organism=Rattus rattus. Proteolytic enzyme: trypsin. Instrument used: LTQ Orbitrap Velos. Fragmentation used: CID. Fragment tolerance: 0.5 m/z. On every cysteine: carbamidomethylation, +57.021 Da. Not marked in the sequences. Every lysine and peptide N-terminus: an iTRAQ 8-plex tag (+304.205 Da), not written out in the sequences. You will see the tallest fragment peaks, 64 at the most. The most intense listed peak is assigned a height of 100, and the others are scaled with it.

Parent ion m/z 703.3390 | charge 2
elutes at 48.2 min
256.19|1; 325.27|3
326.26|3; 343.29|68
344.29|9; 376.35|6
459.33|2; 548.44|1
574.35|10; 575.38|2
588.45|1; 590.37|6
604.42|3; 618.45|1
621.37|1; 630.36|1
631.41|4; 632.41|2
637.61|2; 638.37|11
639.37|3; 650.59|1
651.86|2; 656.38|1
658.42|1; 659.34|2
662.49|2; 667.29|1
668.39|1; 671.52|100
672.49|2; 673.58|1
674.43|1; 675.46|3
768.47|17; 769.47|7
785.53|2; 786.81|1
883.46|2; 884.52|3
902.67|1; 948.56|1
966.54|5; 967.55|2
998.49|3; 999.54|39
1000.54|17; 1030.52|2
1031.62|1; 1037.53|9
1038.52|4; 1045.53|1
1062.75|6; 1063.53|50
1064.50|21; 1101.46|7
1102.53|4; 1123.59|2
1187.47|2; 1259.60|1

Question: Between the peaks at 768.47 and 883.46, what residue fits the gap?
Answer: Gap: 114.99 | Match: aspartate (D) | Residue mass: 115.03

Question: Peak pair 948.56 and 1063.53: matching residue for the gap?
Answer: The difference is 114.97, which corresponds to aspartate (D), residue mass 115.03.

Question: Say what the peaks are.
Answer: {"y3 +PAR": 343.29, "y6 +FYD": 768.47, "y7 +D": 883.46, "y8 +M[Oxidation]": 1030.52, "b1 +A": 376.35, "b3 +M[Oxidation]D": 638.37, "b5 +FY": 948.56, "b6 +D": 1063.53, "y3-H2O": 325.27, "y5-NH3": 604.42, "b3 isotope": 639.37, "y6 isotope": 769.47, "y8 isotope": 1031.62, "b6 isotope": 1064.50}

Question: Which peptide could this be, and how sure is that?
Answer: AM[Oxidation]DFYDPAR
How sure: confident, 99%
Other possibilities: n/a

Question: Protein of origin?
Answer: 3'-phosphoadenosine 5'-phosphosulfate synthase 2 (Papss2, F7FL77, Rattus norvegicus), residues 565 to 573; number of other genes with the same peptide: 1.

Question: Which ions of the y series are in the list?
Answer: y3, y6, y7 and y8.

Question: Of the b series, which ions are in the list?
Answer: b1, b3, b5 and b6.